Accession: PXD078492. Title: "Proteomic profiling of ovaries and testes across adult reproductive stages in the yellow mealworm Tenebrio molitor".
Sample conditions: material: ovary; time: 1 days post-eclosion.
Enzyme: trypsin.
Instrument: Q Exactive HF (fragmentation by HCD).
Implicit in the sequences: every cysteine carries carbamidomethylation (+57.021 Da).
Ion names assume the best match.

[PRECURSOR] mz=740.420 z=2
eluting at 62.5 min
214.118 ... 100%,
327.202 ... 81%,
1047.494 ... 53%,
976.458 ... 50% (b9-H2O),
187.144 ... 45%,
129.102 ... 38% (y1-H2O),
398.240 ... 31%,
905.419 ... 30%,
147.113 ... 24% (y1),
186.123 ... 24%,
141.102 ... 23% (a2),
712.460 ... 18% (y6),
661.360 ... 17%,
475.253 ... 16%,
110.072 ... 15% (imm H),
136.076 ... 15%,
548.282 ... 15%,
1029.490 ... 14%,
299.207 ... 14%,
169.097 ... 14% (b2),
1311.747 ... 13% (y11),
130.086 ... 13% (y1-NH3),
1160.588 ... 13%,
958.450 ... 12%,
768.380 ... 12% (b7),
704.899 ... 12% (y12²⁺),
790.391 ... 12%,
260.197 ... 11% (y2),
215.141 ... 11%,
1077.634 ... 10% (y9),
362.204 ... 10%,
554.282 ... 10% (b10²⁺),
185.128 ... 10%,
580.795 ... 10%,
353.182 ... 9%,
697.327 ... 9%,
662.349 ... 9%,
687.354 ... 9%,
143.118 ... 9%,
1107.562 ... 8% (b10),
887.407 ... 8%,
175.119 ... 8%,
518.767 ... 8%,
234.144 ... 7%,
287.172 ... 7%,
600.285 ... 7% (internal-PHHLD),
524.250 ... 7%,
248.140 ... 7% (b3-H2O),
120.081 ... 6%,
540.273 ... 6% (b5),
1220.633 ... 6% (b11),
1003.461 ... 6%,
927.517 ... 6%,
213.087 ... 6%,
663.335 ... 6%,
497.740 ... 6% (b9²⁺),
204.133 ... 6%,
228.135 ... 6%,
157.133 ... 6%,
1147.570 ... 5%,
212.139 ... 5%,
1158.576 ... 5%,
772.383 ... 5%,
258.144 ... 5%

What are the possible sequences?
APPHHLDPELLIK
Est. probability: 99%
Other candidates: none in contention